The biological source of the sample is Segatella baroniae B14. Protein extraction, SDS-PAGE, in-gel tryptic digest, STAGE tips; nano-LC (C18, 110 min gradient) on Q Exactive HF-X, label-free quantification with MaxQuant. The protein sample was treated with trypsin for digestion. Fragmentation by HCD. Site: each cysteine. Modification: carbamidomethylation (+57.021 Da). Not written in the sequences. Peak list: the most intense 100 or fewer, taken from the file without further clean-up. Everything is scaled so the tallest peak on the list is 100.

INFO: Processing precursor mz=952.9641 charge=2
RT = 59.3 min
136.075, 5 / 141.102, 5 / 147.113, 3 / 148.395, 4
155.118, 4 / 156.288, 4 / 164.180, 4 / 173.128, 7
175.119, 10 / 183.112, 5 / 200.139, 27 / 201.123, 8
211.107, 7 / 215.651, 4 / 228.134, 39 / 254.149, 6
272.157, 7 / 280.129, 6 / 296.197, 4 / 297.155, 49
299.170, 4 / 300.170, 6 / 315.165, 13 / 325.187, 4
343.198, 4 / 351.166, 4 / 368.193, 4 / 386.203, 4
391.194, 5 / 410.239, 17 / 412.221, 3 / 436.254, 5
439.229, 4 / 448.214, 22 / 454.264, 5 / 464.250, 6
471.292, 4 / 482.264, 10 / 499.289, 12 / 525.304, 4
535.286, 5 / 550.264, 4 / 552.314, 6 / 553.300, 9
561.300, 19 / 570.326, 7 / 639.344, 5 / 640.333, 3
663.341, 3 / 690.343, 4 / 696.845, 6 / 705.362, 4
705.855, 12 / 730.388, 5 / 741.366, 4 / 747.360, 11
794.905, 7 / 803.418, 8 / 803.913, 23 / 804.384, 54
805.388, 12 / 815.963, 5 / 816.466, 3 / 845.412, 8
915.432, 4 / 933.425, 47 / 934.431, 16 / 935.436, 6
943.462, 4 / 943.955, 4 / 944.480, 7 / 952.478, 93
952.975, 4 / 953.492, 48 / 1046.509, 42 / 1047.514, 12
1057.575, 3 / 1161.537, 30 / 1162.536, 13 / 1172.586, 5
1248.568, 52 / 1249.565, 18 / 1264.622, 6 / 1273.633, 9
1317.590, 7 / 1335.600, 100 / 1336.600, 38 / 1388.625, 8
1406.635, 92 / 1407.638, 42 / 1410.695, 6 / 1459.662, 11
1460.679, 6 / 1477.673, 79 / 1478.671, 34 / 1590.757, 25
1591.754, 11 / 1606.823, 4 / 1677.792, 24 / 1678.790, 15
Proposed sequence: NLSLAASSDIEGGEIGSER
P(correct): 99%
Elemental formula: C77H129N23O33
Monoisotopic mass: 1903.9123 Da
Precursor mass error: +0.7 ppm
Intensity explained: 73%
Cleavages seen: 16 of 18
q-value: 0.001
Taxon: Segatella baroniae
Termini: one end was not made by the enzyme
Order not shown by the fragments: N1-L2, S17-E18
Ions assigned:
- 175.119: y1
- 391.194: y3
- 448.214: y4
- 561.300: y5
- 690.343: y6
- 747.360: y7
- 804.384: y8
- 933.425: y9
- 1046.509: y10
- 1161.537: y11
- 1248.568: y12
- 1335.600: y13
- 1406.635: y14
- 1477.673: y15
- 1590.757: y16
- 1677.792: y17
- 228.134: b2
- 315.165: b3
- 499.289: b5
- 570.326: b6
- 1317.590: y13-H2O
- 1388.625: y14-H2O
- 1459.662: y15-H2O
- 211.107: b2-NH3
- 297.155: b3-H2O
- 410.239: b4-H2O
- 482.264: b5-NH3
- 552.314: b6-H2O
- 553.300: b6-NH3
- 639.344: b7-H2O
- 640.333: b7-NH3
- 200.139: a2
- 471.292: a5
- 173.128: int. LS-CO
- 183.112: int. LS-H2O
- 201.123: int. LS
- 343.198: int. SLAA
- 805.388: y8 13C
- 934.431: y9 13C
- 935.436: y9 13C2
- 1047.514: y10 13C
- 1162.536: y11 13C
- 1249.565: y12 13C
- 1336.600: y13 13C
- 1407.638: y14 13C
- 1478.671: y15 13C
- 1591.754: y16 13C
- 1678.790: y17 13C